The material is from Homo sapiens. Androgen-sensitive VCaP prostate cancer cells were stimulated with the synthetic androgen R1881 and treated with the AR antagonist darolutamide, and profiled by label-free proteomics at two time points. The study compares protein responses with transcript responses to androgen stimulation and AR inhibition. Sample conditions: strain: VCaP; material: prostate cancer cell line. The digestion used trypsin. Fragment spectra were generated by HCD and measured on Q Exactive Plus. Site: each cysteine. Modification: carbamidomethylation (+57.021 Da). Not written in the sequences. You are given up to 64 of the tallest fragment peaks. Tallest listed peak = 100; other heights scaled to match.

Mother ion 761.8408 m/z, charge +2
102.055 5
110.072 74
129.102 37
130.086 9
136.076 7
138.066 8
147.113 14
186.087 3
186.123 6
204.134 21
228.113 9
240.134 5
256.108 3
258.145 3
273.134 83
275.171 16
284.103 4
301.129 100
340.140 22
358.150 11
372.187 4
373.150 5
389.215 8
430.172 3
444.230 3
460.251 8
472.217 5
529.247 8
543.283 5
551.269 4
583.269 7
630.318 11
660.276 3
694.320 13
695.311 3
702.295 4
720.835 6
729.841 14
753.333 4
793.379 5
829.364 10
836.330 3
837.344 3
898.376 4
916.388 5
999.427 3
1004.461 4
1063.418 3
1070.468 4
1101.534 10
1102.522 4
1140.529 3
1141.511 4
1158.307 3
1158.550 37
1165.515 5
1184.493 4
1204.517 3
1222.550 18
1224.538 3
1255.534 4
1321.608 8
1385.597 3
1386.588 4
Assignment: HYGPGW[Dioxidation]VSM[Oxidation]ANAGK
Reliability: 0.85
Modified residues: dioxidation on W6 and oxidation on M9 | Molecular formula: C66H95N19O21S | Intensity explained: 85% | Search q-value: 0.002 | Protein match: Peptidyl-prolyl cis-trans isomerase B (PPIB, P23284) | Position in protein: 132-145 | Measured neutral mass: 1521.667 Da | Stretches of unproven order: P4-W6
Fragment annotation:
* 110.07 = H immonium
* 129.10 = y(1)-H2O+
* 130.09 = y(1)-NH3+
* 136.08 = Y immonium
* 147.11 = y(1)+
* 186.09 = internal AN
* 186.12 = y(2)-H2O+
* 204.13 = y(2)+
* 258.15 = y(3)-NH3+
* 273.13 = a(2)+
* 275.17 = y(3)+
* 301.13 = b(2)+
* 340.14 = b(3)-H2O+
* 358.15 = b(3)+
* 372.19 = y(4)-NH3+
* 373.15 = internal PGW[Dioxidation]
* 389.22 = y(4)+
* 430.17 = internal GPGW[Dioxidation]
* 460.25 = y(5)+
* 472.22 = internal PGW[Dioxidation]V
* 551.27 = y(11)-CH4SO++
* 583.27 = y(11)++
* 630.32 = y(7)-CH4SO+
* 660.28 = b(12)++
* 694.32 = y(7)+
* 729.84 = precursor-CH4SO++
* 753.33 = precursor-NH3++
* 793.38 = y(8)+
* 829.36 = b(7)+
* 898.38 = b(8)-H2O+
* 916.39 = b(8)+
* 999.43 = b(9)-CH4SO+
* 1063.42 = b(9)+
* 1070.47 = b(10)-CH4SO+
* 1101.53 = y(11)-CH4SO+
* 1158.55 = y(12)-CH4SO+
* 1165.52 = y(11)+
* 1222.55 = y(12)+
* 1321.61 = y(13)-CH4SO+
* 1385.60 = y(13)+